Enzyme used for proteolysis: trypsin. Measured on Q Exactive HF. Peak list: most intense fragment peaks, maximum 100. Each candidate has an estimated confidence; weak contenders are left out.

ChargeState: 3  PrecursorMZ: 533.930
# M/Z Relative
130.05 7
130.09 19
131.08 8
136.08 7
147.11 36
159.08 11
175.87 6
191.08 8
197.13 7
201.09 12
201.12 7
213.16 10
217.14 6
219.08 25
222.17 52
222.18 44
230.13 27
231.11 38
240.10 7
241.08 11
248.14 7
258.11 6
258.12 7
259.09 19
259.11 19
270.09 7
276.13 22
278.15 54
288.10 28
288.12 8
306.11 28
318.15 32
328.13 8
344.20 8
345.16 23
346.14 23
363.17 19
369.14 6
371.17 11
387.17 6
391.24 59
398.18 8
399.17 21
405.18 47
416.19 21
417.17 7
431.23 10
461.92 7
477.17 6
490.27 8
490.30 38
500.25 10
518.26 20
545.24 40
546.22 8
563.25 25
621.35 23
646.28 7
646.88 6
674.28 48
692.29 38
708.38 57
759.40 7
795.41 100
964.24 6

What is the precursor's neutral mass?
1598.768 Da, from (m/z − 1.00728) × 3.

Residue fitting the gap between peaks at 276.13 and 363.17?
The gap equals 87.04 and corresponds to serine (S), which has a residue mass of 87.03.

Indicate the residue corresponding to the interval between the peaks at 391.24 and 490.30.
The match is valine (V): gap 99.06, residue mass 99.07.

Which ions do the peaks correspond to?
y1	147.11
y2	278.15
y3	391.24
y4	490.30
y5	621.35
y6	708.38
y7	795.41
b2	276.13
b3	363.17
b5	563.25
b6	692.29
y1-NH3	130.09
b2-H2O	258.12
b2-NH3	259.11
b3-H2O	345.16
b3-NH3	346.14
b4-H2O	416.19
b4-NH3	417.17
b5-H2O	545.24
b5-NH3	546.22
b6-H2O	674.28
a2	248.14
int SA-CO	131.08
int SA	159.08
int SM-CO	191.08
int AE	201.09
int IS	201.12
int VL	213.16
int SM	219.08
int EE-H2O	241.08
int EE	259.09
int SSM-H2O	288.10
int SAE	288.12
int SSM	306.11
int SMV	318.15
int MVL	344.20
int SSMV	405.18
int SMVL	431.23

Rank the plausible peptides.
* QFSAEEISSMVLMK (very strong, 99%)

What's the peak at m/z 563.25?
The ion at m/z 563.25 is b5, corresponding to the first 5 residues (QFSAE), charge 1+.